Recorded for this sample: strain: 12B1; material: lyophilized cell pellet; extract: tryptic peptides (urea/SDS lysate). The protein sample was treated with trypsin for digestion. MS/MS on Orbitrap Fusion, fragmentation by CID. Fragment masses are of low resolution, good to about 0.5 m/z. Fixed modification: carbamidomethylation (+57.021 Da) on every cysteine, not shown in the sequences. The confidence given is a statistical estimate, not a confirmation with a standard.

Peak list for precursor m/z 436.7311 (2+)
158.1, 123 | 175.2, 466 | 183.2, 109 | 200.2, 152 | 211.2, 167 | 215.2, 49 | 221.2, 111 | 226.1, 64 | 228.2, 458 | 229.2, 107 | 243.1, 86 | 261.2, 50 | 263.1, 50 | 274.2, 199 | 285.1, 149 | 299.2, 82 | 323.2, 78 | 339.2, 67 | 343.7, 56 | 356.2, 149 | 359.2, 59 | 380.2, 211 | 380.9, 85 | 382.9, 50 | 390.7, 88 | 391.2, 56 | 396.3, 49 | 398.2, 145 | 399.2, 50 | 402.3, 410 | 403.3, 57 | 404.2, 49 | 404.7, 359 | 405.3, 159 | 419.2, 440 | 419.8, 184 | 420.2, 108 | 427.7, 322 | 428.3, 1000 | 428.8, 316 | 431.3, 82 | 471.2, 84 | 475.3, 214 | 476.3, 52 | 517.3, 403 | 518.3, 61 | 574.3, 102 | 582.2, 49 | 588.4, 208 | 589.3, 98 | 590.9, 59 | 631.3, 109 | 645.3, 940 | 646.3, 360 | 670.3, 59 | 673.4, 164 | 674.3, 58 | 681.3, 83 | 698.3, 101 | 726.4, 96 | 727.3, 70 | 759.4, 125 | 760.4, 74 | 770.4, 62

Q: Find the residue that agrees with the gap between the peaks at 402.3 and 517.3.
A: The gap comes to 115.0. The residue that fits is aspartate (D), residue mass 115.0.

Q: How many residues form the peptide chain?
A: 7 amino acid residues.

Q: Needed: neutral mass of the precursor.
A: 871.448 Da, which is the difference m/z − 1.00728 multiplied by 2.

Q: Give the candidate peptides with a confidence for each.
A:
#1 LNQDQVR (confident)

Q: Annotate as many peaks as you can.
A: y(1) at 175.2, y(2) at 274.2, y(3) at 402.3, y(4) at 517.3, y(5) at 645.3, y(5)++ at 323.2, y(6) at 759.4, y(6)++ at 380.2, b(2) at 228.2, b(3) at 356.2, b(4) at 471.2, b(6) at 698.3, y(1)-NH3 at 158.1, b(2)-NH3 at 211.2, b(3)-NH3 at 339.2, b(6)-NH3 at 681.3, a(2) at 200.2, a(6) at 670.3, parent-H2O++ at 427.7, y(3) iso1 at 403.3, y(4) iso1 at 518.3, y(5) iso1 at 646.3, y(6) iso1 at 760.4

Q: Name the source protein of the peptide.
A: cGMP-dependent protein kinase (AB1Y20_012674, A0AB34ILH4), residues 825 to 831.

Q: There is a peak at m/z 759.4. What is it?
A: That's y(6) at m/z 759.4, in other words the last 6 residues (NQDQVR), charge 1+.